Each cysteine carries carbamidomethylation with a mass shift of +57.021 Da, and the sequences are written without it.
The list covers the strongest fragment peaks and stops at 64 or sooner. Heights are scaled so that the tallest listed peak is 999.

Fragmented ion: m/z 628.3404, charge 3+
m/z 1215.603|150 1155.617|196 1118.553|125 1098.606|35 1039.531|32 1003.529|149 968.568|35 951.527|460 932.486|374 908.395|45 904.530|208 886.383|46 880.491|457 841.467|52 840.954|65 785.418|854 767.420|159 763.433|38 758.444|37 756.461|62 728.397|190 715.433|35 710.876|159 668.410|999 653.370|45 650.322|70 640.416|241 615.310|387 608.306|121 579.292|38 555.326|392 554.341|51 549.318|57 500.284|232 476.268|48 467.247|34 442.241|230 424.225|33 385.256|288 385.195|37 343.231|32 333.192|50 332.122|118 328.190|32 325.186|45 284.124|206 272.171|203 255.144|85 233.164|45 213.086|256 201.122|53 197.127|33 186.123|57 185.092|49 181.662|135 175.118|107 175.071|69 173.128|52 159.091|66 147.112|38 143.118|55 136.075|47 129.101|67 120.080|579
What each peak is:
y1 175.118
y2 272.171
y3 385.256
y4 500.284
y5 615.310
y6 728.397
y7 785.418
y8 932.486
y9 1003.529
y10 1118.553
y11 1215.603
y11(2+) 608.306
b4 442.241
b5 555.326
b6 668.410
b8 880.491
b9 951.527
b9(2+) 476.268
b10 1098.606
b11 1155.617
y2-NH3 255.144
a6 640.416
int(PD-CO) 185.092
int(PD) 213.086
int(PDA) 284.124
immonium F 120.080
First choice: RLGDLLPDAFGLDDLPR, high, 99%
PTMs: none
Theoretical neutral mass: 1881.9949 Da
Precursor error: +2.4 ppm
Intensity explained: 76%
Bonds covered: 13 of 16
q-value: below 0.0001
Protein: Cytidine deaminase (cdd, P9WPH3)
Organism: Mycobacterium tuberculosis
Precursor neutral mass: 1881.999 Da
Stretches of unproven order: R1-D4

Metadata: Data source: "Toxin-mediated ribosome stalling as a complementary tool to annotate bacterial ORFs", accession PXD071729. Source species: Mycobacterium tuberculosis H37Rv. Enzyme: trypsin. Instrument used: Orbitrap Eclipse.